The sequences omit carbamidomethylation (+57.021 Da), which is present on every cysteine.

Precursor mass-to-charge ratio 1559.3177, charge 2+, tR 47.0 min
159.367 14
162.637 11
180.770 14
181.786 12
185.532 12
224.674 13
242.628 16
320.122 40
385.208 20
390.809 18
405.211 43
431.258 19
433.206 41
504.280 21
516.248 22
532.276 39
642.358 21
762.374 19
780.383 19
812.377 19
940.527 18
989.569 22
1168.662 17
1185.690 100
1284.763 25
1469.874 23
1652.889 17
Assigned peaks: {"y(4)": 431.258, "y(9)": 989.569, "y(11)": 1185.690, "y(12)": 1284.763, "y(14)": 1469.874, "b(3)": 320.122, "b(4)": 433.206, "b(5)": 532.276, "b(7)": 780.383, "y(11)-NH3": 1168.662, "b(7)-H2O": 762.374, "a(4)": 405.211, "a(5)": 504.280, "GDIV internal": 385.208, "PVGLQF internal": 642.358}
Candidate peptides: {"FGDIVFTIEPADEVDGKVPVGLQFINAVK": "fairly high, 90%"}
Elemental formula: C145H225N33O43; Share of listed intensity explained: 72%; Backbone bonds with an ion: 9 of 28; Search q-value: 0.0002; Source protein: Elongation factor G (fusA, A5FMY3); Species: Flavobacterium johnsoniae; Neutral mass: 3116.621 Da

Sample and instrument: Sample source (organism): Flavobacterium johnsoniae UW101. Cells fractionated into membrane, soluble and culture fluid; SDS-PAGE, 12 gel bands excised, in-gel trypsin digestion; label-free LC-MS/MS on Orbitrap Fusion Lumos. Conditions of this sample: strain: UW101; material: soluble fraction; extract: SDS-PAGE gel bands, trypsin digest. Enzymatic digestion was performed using trypsin. Run on Orbitrap Fusion Lumos.